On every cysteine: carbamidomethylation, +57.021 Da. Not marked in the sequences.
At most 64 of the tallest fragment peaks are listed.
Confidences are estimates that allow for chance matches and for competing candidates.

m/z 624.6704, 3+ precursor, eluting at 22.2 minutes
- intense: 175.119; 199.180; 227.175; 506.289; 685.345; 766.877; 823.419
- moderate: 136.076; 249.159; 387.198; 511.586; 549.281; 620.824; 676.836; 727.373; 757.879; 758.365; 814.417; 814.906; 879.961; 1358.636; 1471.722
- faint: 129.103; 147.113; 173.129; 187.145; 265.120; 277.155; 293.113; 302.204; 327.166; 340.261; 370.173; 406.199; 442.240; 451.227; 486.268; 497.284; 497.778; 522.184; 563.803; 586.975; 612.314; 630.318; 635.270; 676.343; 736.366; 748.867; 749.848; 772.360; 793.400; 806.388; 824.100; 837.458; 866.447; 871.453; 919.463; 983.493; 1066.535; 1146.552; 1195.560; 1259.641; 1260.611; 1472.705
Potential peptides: none found
Observed mass: 1870.989 Da

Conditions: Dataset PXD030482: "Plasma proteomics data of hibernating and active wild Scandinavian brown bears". The sample was taken from Ursus arctos arctos. Cleavage enzyme: trypsin. Instrument: Q Exactive HF, HCD.